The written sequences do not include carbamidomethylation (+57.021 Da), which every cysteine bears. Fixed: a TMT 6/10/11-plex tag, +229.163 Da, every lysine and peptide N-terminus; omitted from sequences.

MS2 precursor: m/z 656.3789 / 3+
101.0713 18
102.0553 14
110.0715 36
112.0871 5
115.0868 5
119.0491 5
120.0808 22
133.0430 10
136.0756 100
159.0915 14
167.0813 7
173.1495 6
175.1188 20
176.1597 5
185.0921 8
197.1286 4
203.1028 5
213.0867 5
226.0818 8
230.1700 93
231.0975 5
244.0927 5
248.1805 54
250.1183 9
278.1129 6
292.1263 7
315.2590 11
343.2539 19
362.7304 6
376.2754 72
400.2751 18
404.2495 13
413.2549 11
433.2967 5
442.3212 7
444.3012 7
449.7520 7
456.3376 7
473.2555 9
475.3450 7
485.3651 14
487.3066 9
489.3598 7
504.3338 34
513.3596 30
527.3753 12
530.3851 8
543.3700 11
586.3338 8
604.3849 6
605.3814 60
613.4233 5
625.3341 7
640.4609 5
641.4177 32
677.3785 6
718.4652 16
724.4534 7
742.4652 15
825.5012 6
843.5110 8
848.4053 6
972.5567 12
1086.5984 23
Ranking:
- LGLQTTENYLTQK - 99%
Mods: only the fixed ones
Formula: C82[13C]8H149N19[15N]2O27
Precursor mass error: +0.4 ppm
Intensity explained: 65%
Bonds covered: 12 of 12
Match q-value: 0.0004
Source protein: Cilia- and flagella-associated protein 97 (Cfap97, Q6ZPR1)
Location: 78-90
Order taken from the database: none
Assigned peaks: {"immonium Q": 101.0713, "immonium E": 102.0553, "immonium Y": 136.0756, "internal TT-H2O": 185.0921, "internal TT": 203.1028, "internal TE-H2O": 213.0867, "internal EN-H2O": 226.0818, "intact tag": 230.1700, "internal TE": 231.0975, "internal EN": 244.0927, "internal NY-CO": 250.1183, "internal NY": 278.1129, "a1+": 315.2590, "b1+": 343.2539, "y1+": 376.2754, "b2+": 400.2751, "a3+": 485.3651, "y2-NH3+": 487.3066, "y2+": 504.3338, "b3+": 513.3596, "y3+": 605.3814, "a4+": 613.4233, "b4+": 641.4177, "y4+": 718.4652, "b5-H2O+": 724.4534, "b5+": 742.4652, "b6-H2O+": 825.5012, "b6+": 843.5110, "b7+": 972.5567, "b8+": 1086.5984}

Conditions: The sample was sourced from Mus musculus. The sample: material: primary lung fibroblasts; tmt channels: control, hypoosmotic, hyperosmotic, low temperature, high temperature (duplicates) mixed in one run. Proteins were cut into peptides with trypsin. The spectra come from Q Exactive, and fragmentation was by HCD.